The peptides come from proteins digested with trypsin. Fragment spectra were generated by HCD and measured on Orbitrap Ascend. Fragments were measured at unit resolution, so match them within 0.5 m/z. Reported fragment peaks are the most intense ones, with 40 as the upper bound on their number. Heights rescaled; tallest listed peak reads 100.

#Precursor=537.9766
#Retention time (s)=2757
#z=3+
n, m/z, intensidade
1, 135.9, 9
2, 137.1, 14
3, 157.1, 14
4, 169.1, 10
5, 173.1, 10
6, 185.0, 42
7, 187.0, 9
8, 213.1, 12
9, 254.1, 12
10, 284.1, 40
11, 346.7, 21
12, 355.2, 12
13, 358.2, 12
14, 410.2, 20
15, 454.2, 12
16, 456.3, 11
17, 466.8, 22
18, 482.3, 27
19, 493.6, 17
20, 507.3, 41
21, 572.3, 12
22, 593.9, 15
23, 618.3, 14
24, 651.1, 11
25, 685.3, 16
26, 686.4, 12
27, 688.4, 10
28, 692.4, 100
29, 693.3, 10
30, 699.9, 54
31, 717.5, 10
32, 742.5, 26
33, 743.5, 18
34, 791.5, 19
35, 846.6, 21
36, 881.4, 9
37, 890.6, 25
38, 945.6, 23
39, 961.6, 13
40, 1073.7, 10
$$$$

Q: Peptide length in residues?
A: It contains 14 residues.

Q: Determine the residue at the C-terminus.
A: The residue is arginine (R).

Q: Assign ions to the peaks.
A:
  185.0 y1+
  482.3 y4+
  618.3 y5+
  717.5 y6+
  846.6 y7+
  945.6 y8+
  1073.7 y9+
  593.9 y10++
  699.9 y12++

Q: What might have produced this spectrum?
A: VNPDLQVEVK(+8)PSIR(+10) (0.99)

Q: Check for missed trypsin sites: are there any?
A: No, none.

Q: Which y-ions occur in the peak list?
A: y1, y4, y5, y6, y7, y8, y9, y10 and y12.